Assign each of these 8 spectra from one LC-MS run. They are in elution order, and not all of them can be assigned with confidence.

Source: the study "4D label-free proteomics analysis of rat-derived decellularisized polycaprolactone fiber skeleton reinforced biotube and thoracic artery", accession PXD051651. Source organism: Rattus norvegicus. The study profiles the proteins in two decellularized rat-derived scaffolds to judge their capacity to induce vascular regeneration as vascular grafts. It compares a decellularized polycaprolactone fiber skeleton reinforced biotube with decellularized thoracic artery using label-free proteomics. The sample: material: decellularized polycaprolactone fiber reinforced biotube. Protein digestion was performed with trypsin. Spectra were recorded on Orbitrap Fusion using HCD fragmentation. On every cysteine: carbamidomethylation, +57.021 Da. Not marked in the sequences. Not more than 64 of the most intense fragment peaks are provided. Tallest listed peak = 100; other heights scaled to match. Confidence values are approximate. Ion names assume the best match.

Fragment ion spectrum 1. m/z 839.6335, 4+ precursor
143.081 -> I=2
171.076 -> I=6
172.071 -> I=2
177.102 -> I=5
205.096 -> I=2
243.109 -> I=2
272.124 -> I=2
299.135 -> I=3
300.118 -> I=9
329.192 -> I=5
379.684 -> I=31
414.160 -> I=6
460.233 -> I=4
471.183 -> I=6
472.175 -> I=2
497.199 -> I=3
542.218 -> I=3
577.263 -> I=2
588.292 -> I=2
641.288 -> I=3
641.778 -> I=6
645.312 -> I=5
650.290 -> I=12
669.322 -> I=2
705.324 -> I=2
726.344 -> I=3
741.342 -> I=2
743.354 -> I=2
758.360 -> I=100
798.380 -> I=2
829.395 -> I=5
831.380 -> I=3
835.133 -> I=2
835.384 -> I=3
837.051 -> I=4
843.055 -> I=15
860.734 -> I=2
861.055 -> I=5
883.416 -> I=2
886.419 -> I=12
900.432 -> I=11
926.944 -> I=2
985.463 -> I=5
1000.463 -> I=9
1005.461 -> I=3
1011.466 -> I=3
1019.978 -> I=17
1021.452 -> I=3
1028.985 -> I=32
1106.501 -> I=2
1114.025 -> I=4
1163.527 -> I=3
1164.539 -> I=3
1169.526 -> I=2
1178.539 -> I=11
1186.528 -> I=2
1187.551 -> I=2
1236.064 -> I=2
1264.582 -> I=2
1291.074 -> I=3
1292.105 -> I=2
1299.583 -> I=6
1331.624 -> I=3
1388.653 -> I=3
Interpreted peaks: 329.192 = y3; 460.233 = y4; 588.292 = y5; 645.312 = y6; 758.360 = y7; 379.684 = y7++; 829.395 = y8; 886.419 = y9; 1000.463 = y10; 1186.528 = y12; 1299.583 = y13; 650.290 = y13++; 205.096 = b2; 577.263 = b6; 705.324 = b8; 1005.461 = b11; 1106.501 = b12; 1163.527 = b13; 1331.624 = b15; 1388.653 = b16; 743.354 = b17++; 900.432 = b20++; 985.463 = b22++; 1028.985 = b23++; 1114.025 = b25++; 1178.539 = b26++; 843.055 = b28+++; 741.342 = y7-NH3; 641.288 = y13-H2O++; 641.778 = y13-NH3++; 798.380 = b18-H2O++; 1019.978 = b23-H2O++; 1169.526 = b26-H2O++; 1291.074 = b29-NH3++; 177.102 = a2; 835.133 = precursor-H2O++++; 835.384 = precursor-NH3++++; 143.081 = internal P[Oxidation]G-CO; 171.076 = internal P[Oxidation]G; 172.071 = internal NG; 243.109 = internal NGA; 299.135 = internal P[Oxidation]GQ; 300.118 = internal GEP[Oxidation]; 414.160 = internal P[Oxidation]GEN; 471.183 = internal P[Oxidation]GENG; 542.218 = internal P[Oxidation]GENGA; 1164.539 = b13 iso1
Rank 1: GFSGLDGAKGDTGPAGPKGEP[Oxidation]GSP[Oxidation]GENGAP[Oxidation]GQMGPR
Estimated probability: 0.70
Other candidates: another sequence or form - 0.30
Precursor neutral mass: 3354.505 Da

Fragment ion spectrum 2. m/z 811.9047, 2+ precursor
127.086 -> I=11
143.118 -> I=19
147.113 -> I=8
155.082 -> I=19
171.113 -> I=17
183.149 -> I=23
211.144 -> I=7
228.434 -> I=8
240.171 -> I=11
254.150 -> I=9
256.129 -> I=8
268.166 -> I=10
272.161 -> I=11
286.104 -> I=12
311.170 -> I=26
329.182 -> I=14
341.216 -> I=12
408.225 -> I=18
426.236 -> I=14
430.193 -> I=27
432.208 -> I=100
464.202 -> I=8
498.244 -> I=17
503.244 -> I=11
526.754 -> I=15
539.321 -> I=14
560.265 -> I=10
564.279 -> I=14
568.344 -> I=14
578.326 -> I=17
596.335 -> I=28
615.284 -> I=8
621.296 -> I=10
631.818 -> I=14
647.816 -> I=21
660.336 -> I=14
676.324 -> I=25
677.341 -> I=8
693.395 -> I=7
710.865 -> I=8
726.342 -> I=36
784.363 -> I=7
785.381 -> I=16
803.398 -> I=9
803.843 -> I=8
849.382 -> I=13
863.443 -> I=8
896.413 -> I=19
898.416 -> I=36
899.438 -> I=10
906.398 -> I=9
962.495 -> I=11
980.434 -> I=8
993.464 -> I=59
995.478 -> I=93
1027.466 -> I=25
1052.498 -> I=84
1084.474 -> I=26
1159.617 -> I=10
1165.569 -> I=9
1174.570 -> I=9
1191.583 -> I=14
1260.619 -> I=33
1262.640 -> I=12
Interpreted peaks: 147.113 = y1; 432.208 = y4; 503.244 = y5; 560.265 = y6; 1027.466 = y11; 1084.474 = y12; 647.816 = y14++; 676.324 = y15++; 171.113 = b2; 272.161 = b3; 329.182 = b4; 426.236 = b5; 539.321 = b6; 596.335 = b7; 1191.583 = b14; 726.342 = y8-H2O; 896.413 = y10-H2O; 254.150 = b3-H2O; 311.170 = b4-H2O; 408.225 = b5-H2O; 578.326 = b7-H2O; 143.118 = a2; 568.344 = a7; 803.398 = precursor-NH3++; 127.086 = internal GP-CO; 155.082 = internal GP; 183.149 = internal PI-CO; 211.144 = internal PI; 256.129 = internal TGP; 268.166 = internal GPI; 286.104 = internal P[Oxidation]GD
Rank 1: GLTGPIGP[Oxidation]P[Oxidation]GP[Oxidation]AGAP[Oxidation]GDK
Estimated probability: 0.70
Other candidates: another sequence or form - 0.30
Precursor neutral mass: 1621.795 Da

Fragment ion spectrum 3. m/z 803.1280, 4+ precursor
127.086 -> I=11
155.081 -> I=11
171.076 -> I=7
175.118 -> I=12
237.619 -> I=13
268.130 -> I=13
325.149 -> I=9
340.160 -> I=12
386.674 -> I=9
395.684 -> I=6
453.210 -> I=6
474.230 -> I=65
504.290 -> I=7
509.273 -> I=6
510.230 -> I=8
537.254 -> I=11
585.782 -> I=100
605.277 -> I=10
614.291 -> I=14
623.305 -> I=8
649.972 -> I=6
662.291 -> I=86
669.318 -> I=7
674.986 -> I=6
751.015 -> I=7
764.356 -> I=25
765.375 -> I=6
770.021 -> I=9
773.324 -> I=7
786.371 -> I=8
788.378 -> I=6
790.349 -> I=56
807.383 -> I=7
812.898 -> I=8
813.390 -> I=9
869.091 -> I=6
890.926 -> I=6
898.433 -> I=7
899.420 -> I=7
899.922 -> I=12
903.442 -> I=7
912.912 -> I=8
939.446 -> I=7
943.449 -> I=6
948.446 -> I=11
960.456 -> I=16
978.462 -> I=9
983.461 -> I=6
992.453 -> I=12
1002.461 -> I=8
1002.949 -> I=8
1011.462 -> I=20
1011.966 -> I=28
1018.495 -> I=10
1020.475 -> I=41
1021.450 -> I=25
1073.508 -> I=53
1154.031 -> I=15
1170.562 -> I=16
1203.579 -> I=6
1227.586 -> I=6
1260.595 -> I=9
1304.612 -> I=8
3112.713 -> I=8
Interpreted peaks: 175.118 = y1; 474.230 = y4; 237.619 = y4++; 605.277 = y5; 662.291 = y6; 790.349 = y7; 395.684 = y7++; 903.442 = y8; 960.456 = y9; 1073.508 = y10; 537.254 = y10++; 1170.562 = y11; 585.782 = y11++; 1227.586 = y12; 614.291 = y12++; 340.160 = b5; 453.210 = b6; 510.230 = b7; 978.462 = b12; 1203.579 = b15; 1260.595 = b16; 764.356 = b19++; 812.898 = b20++; 948.446 = b23++; 1020.475 = b25++; 1154.031 = b28++; 773.324 = y7-NH3; 386.674 = y7-H2O++; 939.446 = b23-H2O++; 983.461 = b24-NH3++; 1011.462 = b25-H2O++; 1011.966 = b25-NH3++; 127.086 = internal GP-CO; 155.081 = internal GP; 171.076 = internal P[Oxidation]G; 268.130 = internal GPP[Oxidation]; 325.149 = internal GPP[Oxidation]G; 509.273 = internal PP[Oxidation]GLQ
Rank 1: GGAGPP[Oxidation]GPEGGKGPAGPP[Oxidation]GPP[Oxidation]GTSGPP[Oxidation]GLQGMP[Oxidation]GER
Estimated probability: 0.70
Other candidates: another sequence or form - 0.30
Precursor neutral mass: 3208.483 Da

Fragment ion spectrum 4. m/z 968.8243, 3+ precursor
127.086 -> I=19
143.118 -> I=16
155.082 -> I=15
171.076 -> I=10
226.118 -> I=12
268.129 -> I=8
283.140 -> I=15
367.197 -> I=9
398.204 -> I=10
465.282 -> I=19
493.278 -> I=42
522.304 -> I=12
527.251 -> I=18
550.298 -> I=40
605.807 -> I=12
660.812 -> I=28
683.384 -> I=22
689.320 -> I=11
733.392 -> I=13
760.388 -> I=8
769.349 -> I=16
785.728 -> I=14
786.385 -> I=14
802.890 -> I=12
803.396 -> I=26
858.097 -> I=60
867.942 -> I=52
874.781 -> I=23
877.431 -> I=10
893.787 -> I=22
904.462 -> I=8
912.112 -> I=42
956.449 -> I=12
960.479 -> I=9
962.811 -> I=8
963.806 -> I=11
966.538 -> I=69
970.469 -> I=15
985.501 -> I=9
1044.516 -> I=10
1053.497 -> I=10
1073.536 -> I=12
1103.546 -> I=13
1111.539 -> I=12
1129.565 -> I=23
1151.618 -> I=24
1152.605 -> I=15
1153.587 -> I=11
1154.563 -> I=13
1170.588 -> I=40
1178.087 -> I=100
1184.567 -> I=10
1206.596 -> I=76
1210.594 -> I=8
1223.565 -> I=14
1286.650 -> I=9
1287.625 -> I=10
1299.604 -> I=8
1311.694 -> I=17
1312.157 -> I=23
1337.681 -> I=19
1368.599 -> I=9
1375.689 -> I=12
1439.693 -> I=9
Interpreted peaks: 683.384 = y7; 966.538 = y10; 1151.618 = y13; 1337.681 = y15; 733.392 = y16++; 867.942 = y19++; 960.479 = y21++; 1129.565 = y25++; 1178.087 = y26++; 1206.596 = y27++; 893.787 = y30+++; 1375.689 = y31++; 155.082 = b2; 226.118 = b3; 283.140 = b4; 493.278 = b6; 550.298 = b7; 985.501 = b12; 1170.588 = b14; 1439.693 = b17; 877.431 = b20++; 1111.539 = b26++; 127.086 = a2; 465.282 = a6; 522.304 = a7; 171.076 = internal P[Oxidation]G; 268.129 = internal GPP[Oxidation]; 398.204 = internal PGDK
Rank 1: GPAGPIGPP[Oxidation]GPAGQPGDKGEGGAP[Oxidation]GLP[Oxidation]GIAGPR
Estimated probability: 0.35
Other candidates: another sequence or form - 0.65
Precursor neutral mass: 2903.451 Da

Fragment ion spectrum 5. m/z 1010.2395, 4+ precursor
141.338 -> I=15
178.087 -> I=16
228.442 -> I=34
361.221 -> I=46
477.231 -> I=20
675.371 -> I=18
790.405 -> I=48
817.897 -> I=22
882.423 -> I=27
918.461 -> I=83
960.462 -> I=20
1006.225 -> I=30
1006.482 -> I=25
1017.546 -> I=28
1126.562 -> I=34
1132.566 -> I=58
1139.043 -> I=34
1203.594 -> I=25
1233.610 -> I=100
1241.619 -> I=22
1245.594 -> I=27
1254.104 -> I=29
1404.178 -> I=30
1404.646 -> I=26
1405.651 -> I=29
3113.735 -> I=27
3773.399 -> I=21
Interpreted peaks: 361.221 = y3; 675.371 = y6; 790.405 = y7; 918.461 = y8; 1017.546 = y9; 1132.566 = y10; 1233.610 = y11; 960.462 = y17++; 1126.562 = b12; 1241.619 = b13; 1404.646 = b14; 1405.651 = b14 iso1
Rank 1: GDSPASSKPVSIN[Deamidated]YQTEIDKPSQM[Oxidation]QVTDVQDNSISVR
Estimated probability: 0.50
Other candidates: GDSPASSKPVSINYQTEIDKPSQM[Oxidation]QVTDVQDNSISVR picked at isotope +1 - 0.25; another sequence or form - 0.25
Precursor neutral mass: 4036.929 Da

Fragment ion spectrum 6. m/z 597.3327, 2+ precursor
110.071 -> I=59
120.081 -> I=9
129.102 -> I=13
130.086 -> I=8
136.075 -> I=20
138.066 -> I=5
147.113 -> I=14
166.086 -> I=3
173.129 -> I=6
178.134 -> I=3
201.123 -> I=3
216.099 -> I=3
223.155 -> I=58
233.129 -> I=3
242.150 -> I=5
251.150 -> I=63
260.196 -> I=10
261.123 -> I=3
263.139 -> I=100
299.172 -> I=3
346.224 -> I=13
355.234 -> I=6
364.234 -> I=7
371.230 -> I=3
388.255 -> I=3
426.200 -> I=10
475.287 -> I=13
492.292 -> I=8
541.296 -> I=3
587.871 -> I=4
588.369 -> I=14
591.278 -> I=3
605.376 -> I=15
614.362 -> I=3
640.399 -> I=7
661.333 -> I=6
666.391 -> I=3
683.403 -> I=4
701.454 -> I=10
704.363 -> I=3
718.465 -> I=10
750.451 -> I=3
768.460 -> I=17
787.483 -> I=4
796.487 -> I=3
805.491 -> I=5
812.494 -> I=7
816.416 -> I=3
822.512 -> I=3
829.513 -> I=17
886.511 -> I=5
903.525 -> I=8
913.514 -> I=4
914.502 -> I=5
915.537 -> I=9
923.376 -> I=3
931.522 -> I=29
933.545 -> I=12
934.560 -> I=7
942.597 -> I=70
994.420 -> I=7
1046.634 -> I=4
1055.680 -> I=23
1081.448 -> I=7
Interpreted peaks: 166.086 = y1; 263.139 = y2; 426.200 = y3; 640.399 = b6; 768.460 = b7; 931.522 = b8; 750.451 = b7-H2O; 913.514 = b8-H2O; 914.502 = b8-NH3; 903.525 = a8; 299.172 = internal GLQ; 120.081 = Imm-F; 136.075 = Imm-Y
Rank 1: KVLEGLQYPF
Estimated probability: 0.70
Other candidates: another sequence or form - 0.30
Precursor neutral mass: 1192.651 Da

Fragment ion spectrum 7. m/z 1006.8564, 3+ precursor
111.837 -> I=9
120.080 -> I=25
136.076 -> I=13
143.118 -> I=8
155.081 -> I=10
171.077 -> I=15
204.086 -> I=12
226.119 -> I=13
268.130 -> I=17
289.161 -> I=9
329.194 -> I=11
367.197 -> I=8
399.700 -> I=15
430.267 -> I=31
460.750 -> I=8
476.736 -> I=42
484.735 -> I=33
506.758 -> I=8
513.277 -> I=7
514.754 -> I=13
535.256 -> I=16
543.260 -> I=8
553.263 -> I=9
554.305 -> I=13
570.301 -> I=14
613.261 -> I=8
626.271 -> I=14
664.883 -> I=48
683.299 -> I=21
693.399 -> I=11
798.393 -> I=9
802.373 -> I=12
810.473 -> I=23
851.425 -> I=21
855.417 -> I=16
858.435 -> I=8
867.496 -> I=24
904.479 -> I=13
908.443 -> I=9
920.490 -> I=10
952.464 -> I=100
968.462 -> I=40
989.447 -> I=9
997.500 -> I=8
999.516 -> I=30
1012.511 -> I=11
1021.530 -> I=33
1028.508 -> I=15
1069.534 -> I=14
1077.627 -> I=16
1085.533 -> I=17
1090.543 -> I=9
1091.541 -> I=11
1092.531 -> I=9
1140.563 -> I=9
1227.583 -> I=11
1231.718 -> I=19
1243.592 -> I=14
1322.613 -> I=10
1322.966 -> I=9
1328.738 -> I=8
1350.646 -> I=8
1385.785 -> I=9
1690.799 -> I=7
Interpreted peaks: 430.267 = y4; 810.473 = y8; 867.496 = y9; 1077.627 = y11; 1231.718 = y13; 1328.738 = y14; 664.883 = y14++; 1385.785 = y15; 693.399 = y15++; 999.516 = y22++; 851.425 = b9; 908.443 = b10; 1021.530 = b11; 1690.799 = b19; 143.118 = a2; 268.130 = internal P[Oxidation]GP; 367.197 = internal P[Oxidation]GPV; 553.263 = internal P[Oxidation]GPVGE
Rank 1: GIP[Oxidation]GPVGEQGLP[Oxidation]GAAGQDGPPGPLGPP[Oxidation]GLP[Oxidation]GLK
Estimated probability: 0.35
Other candidates: another sequence or form - 0.65
Precursor neutral mass: 3017.547 Da

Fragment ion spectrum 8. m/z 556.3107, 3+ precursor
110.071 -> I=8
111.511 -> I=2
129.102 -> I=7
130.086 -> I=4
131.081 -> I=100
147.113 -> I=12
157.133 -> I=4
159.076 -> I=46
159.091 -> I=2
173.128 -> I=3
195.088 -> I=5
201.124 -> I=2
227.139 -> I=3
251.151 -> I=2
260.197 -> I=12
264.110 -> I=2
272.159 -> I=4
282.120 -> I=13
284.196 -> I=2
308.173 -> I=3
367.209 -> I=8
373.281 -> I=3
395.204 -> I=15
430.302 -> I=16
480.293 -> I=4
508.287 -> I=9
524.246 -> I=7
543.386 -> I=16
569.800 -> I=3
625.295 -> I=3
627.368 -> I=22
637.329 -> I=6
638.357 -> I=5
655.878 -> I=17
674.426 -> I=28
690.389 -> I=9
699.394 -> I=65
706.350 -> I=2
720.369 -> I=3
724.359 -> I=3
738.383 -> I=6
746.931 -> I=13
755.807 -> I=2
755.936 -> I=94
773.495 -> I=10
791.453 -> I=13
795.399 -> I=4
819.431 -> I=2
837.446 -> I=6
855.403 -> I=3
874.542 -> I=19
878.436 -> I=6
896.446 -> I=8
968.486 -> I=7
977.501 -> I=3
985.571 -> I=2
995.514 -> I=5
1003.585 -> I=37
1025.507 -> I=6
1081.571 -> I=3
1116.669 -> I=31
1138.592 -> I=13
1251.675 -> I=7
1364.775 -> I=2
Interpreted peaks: 147.113 = y1; 260.197 = y2; 373.281 = y3; 430.302 = y4; 543.386 = y5; 159.076 = b2; 272.159 = b3; 795.399 = b8; 878.436 = b9; 977.501 = b10; 129.102 = y1-H2O; 130.086 = y1-NH3; 131.081 = a2; 264.110 = internal SGH-H2O; 282.120 = internal SGH; 284.196 = internal LGL; 308.173 = internal GHL; 395.204 = internal LSGH; 110.071 = Imm-H
Rank 1: SALSGHLET[Dehydrated]VM[Oxidation]LGLLK
Estimated probability: 0.40
Other candidates: SALSGH[Oxidation]LET[Dehydrated]VMLGLLK - 0.25; another sequence or form - 0.35
Same sequence; the site is what is uncertain.
Precursor neutral mass: 1665.910 Da